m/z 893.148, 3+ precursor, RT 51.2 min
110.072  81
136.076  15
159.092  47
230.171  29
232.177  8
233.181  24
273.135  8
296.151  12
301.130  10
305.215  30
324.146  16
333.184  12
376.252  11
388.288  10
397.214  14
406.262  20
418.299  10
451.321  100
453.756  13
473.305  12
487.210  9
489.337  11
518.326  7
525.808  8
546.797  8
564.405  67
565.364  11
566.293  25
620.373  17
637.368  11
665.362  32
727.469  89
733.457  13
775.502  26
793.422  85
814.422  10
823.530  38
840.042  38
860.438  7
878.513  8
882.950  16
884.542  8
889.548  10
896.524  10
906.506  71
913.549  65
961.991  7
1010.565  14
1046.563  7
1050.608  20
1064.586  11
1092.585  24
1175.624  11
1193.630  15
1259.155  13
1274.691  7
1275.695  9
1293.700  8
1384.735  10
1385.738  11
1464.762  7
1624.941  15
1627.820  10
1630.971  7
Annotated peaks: y1 +K(tmtpro) (451.321), y2 +L (564.405), y3 +Y (727.469), y4 +W (913.549), y5 +H (1050.608), y5(2+) (525.808), y8 +GNY (1384.735), b1 +(tmtpro)-T (406.262), b2 +C(cam) (566.293), b3 +V (665.362), b4 +Q (793.422), b5 +L (906.506), b6 +W (1092.585), b7 +T (1193.630), y4-NH3 (896.524), b7-H2O (1175.624), b8-H2O (1274.691), a3 (637.368), a5 (878.513), a6 (1064.586), internal YH-CO (273.135), internal HW-CO (296.151), internal YH (301.130), internal HW (324.146), internal YHW (487.210), imm H (110.072), imm Y (136.076), imm W (159.092), cleaved tag (305.215), b8-H2O M+1 (1275.695), y8 M+1 (1385.738)
Putative peptide: (tmtpro)-TC(cam)VQLWTVGNYHWYLK(tmtpro) isolated at M+1 (80%) / (tmtpro)-TC(cam)VQLWTVGN(deam)YHWYLK(tmtpro) (10%)

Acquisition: Organism(s): Homo sapiens. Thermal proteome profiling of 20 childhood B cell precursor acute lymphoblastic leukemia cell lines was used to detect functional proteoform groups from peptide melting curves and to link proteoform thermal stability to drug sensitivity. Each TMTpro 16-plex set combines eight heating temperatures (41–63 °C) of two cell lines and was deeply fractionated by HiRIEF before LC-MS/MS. Experimental condition: material: cells; health: childhood B cell precursor acute lymphoblastic leukemia; extract: soluble protein after heat treatment; fraction: 56. Proteolysis: trypsin. Acquisition: HCD on Q Exactive HF.